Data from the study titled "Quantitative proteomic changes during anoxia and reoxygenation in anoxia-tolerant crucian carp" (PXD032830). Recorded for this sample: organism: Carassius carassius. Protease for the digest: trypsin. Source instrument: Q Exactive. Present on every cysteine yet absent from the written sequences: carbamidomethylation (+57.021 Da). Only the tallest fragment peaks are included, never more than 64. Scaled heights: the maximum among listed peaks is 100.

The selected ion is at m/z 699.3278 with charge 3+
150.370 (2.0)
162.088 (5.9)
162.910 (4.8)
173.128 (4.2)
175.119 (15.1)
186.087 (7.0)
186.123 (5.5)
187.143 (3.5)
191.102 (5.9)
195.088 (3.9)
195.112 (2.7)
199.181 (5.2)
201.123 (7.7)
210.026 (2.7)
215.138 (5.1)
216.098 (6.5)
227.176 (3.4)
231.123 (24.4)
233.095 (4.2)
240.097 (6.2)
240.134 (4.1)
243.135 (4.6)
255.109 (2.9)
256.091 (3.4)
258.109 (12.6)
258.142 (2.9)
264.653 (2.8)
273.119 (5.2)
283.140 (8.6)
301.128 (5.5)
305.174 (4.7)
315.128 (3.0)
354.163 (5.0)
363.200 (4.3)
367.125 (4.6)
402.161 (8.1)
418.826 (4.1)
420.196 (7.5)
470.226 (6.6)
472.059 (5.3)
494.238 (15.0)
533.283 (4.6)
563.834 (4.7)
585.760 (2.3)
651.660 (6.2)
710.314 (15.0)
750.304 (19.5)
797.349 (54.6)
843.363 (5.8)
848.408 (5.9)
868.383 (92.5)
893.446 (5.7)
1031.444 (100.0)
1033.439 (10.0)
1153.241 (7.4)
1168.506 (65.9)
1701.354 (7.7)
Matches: {"SGQELIDGKHYASSEMSTR": "confident"}
Modifications: none
Mass error: -1.2 ppm
Bond coverage: 10 of 18
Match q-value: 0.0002
Measured neutral mass: 2094.962 Da
Annotated peaks: y9 = 1031.444, y8 = 868.383, y10 = 1168.506, y7 = 797.349, y1 = 175.119, y6 = 710.314, y4 = 494.238, int QE = 258.109, b4 = 402.161, int GQ = 186.087, int QE-H2O = 240.097, int HY = 301.128, int GK = 186.123, b3 = 273.119, int LI-CO = 199.181, int EL-CO = 215.138, int EL = 243.135, y3 = 363.200, int LI = 227.176, b3-NH3 = 256.091, int GQE = 315.128, b3-H2O = 255.109